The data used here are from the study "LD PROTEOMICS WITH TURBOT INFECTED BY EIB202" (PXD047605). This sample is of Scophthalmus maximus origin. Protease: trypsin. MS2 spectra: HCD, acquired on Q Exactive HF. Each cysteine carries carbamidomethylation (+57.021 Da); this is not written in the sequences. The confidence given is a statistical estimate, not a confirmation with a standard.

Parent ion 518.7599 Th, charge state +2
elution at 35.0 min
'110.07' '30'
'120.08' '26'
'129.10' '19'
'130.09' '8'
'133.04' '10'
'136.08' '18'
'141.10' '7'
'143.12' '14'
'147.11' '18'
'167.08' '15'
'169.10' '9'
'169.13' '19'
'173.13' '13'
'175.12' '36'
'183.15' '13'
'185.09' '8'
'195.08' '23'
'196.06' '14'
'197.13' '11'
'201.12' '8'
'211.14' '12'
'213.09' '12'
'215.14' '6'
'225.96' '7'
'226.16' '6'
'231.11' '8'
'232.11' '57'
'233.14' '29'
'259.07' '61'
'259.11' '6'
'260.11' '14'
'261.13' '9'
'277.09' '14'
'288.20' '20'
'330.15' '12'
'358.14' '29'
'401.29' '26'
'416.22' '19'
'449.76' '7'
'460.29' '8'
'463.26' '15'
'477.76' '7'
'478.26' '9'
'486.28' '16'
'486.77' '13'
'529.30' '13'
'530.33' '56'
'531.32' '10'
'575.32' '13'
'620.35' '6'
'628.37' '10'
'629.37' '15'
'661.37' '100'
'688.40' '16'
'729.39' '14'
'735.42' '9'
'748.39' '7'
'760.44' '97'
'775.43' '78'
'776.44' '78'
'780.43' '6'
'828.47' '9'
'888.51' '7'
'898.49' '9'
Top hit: EM[Oxidation]VMELIR
Assignment confidence: 0.99
Next best: none
PTMs: oxidation on M2
Formula: C43H77N11O14S2
Theoretical neutral mass: 1035.5093 Da
Mass error: -3.9 ppm
Backbone bonds with an ion: 6 of 7
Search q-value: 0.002
Order not shown by the fragments: E1-M2
Ions assigned: 175.12 [y1] | 213.09 [b2-CH4SO] | 259.07 [b2-H2O] | 277.09 [b2] | 288.20 [y2] | 358.14 [b3-H2O] | 401.29 [y3] | 530.33 [y4] | 661.37 [y5] | 760.44 [y6]
Another precursor seems to contribute: CVFVIGPDK/2 at m/z 517.77, with 147.11 [y1] | 260.11 [b2] | 416.22 [y4] | 529.30 [y5] | 628.37 [y6] | 775.43 [y7]